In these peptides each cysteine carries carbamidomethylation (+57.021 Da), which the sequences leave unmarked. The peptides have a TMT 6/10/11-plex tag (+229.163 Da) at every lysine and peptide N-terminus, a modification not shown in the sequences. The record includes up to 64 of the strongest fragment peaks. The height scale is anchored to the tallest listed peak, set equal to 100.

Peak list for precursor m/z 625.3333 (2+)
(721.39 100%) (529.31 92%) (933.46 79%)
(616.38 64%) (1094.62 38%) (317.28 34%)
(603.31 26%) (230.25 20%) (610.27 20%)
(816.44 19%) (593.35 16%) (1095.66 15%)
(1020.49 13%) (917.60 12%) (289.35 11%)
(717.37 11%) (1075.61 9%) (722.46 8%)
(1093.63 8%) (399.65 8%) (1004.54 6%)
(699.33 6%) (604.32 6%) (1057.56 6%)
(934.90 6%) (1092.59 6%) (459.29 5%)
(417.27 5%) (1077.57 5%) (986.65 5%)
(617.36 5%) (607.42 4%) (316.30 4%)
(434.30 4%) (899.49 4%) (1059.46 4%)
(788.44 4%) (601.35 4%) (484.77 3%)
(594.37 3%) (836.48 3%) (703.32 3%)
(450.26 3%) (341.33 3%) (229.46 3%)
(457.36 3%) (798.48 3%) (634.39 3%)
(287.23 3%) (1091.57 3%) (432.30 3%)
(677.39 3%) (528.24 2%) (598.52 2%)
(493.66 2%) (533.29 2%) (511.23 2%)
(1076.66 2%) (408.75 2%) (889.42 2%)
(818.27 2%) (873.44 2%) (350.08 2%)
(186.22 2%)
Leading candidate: SPDSTVTSAR (99%)
Mods: only the fixed ones
Molecular formula: C48[13C]4H89N14[15N]O20
Calculated mass: 1248.6513 Da
Error: +0.6 ppm
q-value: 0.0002
From protein: Glycosyl group 1 family protein (PAPYR_8754, A0ABQ8UA14)
Interpreted peaks:
- y4, 434.30
- y5, 533.29
- y6, 634.39
- y7, 721.39
- y8, 836.48
- y9, 933.46
- b1, 317.28
- b3, 529.31
- b5, 717.37
- b6, 816.44
- b7, 917.60
- b8, 1004.54
- b9, 1075.61
- y4-NH3, 417.27
- y7-H2O, 703.32
- b3-H2O, 511.23
- b5-H2O, 699.33
- b6-H2O, 798.48
- b7-H2O, 899.49
- b9-H2O, 1057.56
- a1, 289.35
- a6, 788.44
- y7 isotope, 722.46
- b9 isotope, 1076.66

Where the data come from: Sample organism: Paratrimastix pyriformis. The sample: material: cells; tmt channels: differential centrifugation subcellular fractions (LOPIT). Enzyme used for proteolysis: trypsin. How were the spectra acquired? On Orbitrap Fusion, using CID. Expect fragment mass errors of up to 0.5 m/z.